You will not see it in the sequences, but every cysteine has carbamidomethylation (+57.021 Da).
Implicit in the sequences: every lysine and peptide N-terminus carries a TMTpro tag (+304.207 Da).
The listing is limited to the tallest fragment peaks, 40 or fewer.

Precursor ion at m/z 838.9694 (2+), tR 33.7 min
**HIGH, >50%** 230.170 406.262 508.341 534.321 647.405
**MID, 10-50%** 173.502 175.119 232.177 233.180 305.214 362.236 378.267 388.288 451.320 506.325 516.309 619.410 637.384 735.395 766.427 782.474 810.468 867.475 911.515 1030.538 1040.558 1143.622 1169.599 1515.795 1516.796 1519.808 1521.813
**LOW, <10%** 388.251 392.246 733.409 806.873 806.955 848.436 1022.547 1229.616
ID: TQIYTEEGK (confidence 0.99)
PTMs: only the fixed ones
Intensity explained: 68%
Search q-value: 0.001
Observed mass: 1675.924 Da
Annotation:
534.321,b2
647.405,b3
406.262,b1
508.341,y2
305.214,tag ion
867.475,y5
451.320,y1
1030.538,y6
810.468,b4
637.384,y3
619.410,a3
766.427,y4
911.515,b5
1040.558,b6
1169.599,b7
516.309,b2-H2O
782.474,a4
1143.622,y7
378.267,a1
506.325,a2
1022.547,b6-H2O

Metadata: Species of origin: Rattus norvegicus. Sample details: material: whole brain. The peptides result from digestion with trypsin. How were the spectra acquired? On Orbitrap Fusion, using HCD.